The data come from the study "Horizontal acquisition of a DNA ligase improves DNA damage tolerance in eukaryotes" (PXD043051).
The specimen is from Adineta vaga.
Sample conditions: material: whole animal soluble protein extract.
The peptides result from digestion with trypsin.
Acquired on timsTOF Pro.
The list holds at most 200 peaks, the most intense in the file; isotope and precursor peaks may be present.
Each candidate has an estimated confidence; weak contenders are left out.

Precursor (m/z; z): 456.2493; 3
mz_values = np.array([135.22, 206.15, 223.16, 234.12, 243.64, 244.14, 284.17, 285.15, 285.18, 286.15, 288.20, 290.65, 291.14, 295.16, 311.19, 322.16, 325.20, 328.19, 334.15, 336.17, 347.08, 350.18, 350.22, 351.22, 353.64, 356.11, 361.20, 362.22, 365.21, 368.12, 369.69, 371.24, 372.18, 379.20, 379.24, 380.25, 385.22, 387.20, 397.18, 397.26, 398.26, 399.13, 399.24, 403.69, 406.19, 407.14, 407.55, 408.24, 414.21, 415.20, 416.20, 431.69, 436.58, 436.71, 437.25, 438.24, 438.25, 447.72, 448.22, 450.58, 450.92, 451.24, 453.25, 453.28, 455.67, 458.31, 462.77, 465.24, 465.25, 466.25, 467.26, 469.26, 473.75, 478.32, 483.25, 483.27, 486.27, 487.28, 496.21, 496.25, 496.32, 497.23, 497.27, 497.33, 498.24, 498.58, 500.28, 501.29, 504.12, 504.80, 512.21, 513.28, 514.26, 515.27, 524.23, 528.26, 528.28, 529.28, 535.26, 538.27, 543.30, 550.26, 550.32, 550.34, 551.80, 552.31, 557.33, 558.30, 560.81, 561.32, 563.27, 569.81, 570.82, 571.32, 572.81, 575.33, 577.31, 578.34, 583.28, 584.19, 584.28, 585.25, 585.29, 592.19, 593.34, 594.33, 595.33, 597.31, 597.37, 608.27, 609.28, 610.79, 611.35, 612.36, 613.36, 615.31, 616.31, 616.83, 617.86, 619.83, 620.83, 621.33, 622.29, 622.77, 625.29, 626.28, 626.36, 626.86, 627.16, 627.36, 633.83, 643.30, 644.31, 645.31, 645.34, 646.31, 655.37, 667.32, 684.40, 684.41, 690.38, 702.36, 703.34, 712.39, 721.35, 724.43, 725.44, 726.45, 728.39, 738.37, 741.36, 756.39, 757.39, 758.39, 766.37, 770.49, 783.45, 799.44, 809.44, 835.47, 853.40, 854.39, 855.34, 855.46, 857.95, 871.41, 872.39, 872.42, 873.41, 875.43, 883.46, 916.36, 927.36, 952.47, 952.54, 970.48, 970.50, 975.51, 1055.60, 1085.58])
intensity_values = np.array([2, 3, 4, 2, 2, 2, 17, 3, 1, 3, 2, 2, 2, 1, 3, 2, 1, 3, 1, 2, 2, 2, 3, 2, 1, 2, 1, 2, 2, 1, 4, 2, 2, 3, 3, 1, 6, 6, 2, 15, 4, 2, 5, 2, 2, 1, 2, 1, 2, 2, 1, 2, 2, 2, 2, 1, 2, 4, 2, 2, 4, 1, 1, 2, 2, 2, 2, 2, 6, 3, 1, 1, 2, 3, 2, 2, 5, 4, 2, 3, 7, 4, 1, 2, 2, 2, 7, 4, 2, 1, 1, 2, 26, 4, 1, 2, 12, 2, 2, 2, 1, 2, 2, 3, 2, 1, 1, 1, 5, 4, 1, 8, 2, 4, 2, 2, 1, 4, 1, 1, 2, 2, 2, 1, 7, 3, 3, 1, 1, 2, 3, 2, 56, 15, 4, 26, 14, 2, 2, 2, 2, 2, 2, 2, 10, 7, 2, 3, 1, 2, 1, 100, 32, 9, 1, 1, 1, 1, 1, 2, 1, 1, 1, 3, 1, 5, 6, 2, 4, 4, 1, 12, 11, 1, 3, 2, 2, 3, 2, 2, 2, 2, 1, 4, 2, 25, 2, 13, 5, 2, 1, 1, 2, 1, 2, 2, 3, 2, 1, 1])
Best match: DLREELDVLHK (0.99)
Modified residues: none
Chemical formula: C59H99N17O20
Calculated monoisotopic mass: 1365.7252 Da
Precursor neutral mass: 1365.726 Da
Order taken from the database: H10-K11
Annotation: 284.17 (y2), 397.26 (y3), 496.32 (y4), 611.35 (y5), 724.43 (y6), 569.81 (y9 2+), 626.36 (y10 2+), 385.22 (b3), 514.26 (b4), 643.30 (b5), 322.16 (b5 2+), 756.39 (b6), 871.41 (b7), 970.48 (b8), 379.24 (y3-H2O), 478.32 (y4-H2O), 593.34 (y5-H2O), 594.33 (y5-NH3), 835.47 (y7-H2O), 483.25 (y8-NH3 2+), 560.81 (y9-H2O 2+), 496.25 (b4-H2O), 497.23 (b4-NH3), 625.29 (b5-H2O), 626.28 (b5-NH3), 738.37 (b6-H2O), 369.69 (b6-H2O 2+), 853.40 (b7-H2O), 854.39 (b7-NH3), 952.47 (b8-H2O), 486.27 (a4), 615.31 (a5), 728.39 (a6), 286.15 (int. RE), 328.19 (int. LDV), 350.22 (int. VLH), 528.28 (int. LREE), 285.18 (y2 iso1), 398.26 (y3 iso1), 497.33 (y4 iso1), 498.24 (b4-NH3 iso1), 515.27 (b4 iso1), 529.28 (int. LREE iso1), 561.32 (y9-H2O 2+ iso1), 612.36 (y5 iso1), 613.36 (y5 iso2), 616.31 (a5 iso1), 644.31 (b5 iso1), 645.31 (b5 iso2), 646.31 (b5 iso3), 757.39 (b6 iso1), 758.39 (b6 iso2), 872.42 (b7 iso1)